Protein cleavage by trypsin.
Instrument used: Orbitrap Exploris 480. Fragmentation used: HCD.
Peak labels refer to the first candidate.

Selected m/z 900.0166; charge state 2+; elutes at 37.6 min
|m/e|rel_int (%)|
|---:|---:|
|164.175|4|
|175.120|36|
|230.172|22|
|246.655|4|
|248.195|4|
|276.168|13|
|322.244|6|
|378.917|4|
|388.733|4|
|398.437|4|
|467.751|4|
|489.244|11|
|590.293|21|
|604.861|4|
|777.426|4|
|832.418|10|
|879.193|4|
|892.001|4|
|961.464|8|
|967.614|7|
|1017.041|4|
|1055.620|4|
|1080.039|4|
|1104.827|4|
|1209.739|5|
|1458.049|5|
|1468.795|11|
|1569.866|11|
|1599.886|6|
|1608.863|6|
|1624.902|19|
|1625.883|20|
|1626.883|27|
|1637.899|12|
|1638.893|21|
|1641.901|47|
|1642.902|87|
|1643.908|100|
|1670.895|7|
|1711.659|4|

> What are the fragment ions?
175.120 is y1, 489.244 is y4, 590.293 is y5, 832.418 is y7, 961.464 is y8, 967.614 is b3, 1209.739 is b5, 1624.902 is b9

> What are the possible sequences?
(tmtpro)-TK(tmtpro)ELETAQDR
Posterior probability: 99%
Alternatives: none close

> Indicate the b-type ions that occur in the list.
b3, b5 and b9.

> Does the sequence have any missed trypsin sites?
Count: 1. Location: after K2.

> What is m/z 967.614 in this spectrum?
What appears at m/z 967.614 is b3, namely the first 3 residues (TKE), charge 1+.